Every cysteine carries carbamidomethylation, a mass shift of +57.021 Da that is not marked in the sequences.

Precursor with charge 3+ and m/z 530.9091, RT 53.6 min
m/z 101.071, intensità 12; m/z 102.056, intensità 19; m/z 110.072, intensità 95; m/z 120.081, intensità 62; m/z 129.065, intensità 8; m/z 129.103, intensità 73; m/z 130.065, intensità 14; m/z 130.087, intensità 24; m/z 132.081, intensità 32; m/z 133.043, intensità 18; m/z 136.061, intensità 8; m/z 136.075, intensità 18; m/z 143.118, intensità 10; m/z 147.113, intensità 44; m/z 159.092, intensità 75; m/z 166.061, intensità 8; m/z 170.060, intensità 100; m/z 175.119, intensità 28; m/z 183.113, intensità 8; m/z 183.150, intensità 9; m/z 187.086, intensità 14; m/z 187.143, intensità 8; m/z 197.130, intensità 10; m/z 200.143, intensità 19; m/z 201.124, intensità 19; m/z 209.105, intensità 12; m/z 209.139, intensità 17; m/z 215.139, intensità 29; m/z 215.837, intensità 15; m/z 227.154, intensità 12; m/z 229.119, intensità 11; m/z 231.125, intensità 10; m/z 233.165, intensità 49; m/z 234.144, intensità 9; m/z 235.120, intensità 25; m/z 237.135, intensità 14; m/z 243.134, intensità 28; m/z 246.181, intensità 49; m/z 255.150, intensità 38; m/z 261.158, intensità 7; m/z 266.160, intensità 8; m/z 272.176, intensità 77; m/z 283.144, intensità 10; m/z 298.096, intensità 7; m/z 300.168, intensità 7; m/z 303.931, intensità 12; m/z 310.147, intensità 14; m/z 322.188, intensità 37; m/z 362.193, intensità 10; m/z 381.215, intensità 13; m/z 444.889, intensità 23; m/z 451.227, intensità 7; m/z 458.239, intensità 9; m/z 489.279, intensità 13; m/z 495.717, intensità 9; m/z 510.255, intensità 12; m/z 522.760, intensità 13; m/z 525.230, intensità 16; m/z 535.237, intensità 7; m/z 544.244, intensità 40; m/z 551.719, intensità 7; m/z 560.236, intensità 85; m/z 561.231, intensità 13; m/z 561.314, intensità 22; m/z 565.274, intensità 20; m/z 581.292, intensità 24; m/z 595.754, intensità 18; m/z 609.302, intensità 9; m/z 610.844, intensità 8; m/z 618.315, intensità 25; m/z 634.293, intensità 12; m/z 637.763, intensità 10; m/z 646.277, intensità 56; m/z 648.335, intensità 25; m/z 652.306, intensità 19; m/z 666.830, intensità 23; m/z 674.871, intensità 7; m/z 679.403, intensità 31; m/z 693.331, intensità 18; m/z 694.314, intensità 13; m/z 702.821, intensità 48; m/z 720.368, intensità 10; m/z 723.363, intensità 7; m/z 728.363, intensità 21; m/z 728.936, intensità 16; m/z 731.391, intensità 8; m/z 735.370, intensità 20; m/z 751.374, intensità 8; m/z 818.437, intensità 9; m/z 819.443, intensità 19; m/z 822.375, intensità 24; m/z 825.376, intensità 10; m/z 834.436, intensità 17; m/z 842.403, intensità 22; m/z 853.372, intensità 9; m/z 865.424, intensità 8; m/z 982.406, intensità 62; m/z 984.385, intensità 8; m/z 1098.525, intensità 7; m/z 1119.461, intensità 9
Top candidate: WITAHCEQNEFR [very high]
Modifications: only the fixed ones
Theoretical neutral mass: 1589.7045 Da
Precursor error: +0.6 ppm
Bond coverage: 11 of 11
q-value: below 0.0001
Order not shown by the fragments: none
Ions assigned: 101.071: immonium Q, 102.056: immonium E, 110.072: immonium H, 120.081: immonium F, 133.043: immonium C(cam), 159.092: immonium W, 175.119: y1, 272.176: a2, 283.144: y4^2, 300.168: b2, 322.188: y2, 451.227: y3, 525.230: precursor-17^3, 551.719: y8-17^2, 560.236: y8^2, 565.274: y4, 595.754: y9^2, 637.763: y10-17^2, 646.277: y10^2, 693.331: y5, 694.314: y11-17^2, 702.821: y11^2, 822.375: y6, 982.406: y7, 1119.461: y8
Probably co-isolated: KHPDSSVNFAEFSK (3+, m/z 531.59): 147.113: y1, 234.144: y2, 266.160: b2, 381.215: y3, 510.255: y4, 581.292: y5, 652.306: b6, 728.363: y6, 751.374: b7, 842.403: y7

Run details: This one is from Mus musculus. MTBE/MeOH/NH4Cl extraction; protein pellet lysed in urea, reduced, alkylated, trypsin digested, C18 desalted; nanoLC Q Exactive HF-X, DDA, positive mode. Experimental condition: genotype: wild type; health: healthy. Enzyme used for proteolysis: trypsin. Mass spectrometer Q Exactive HF-X, fragmentation HCD.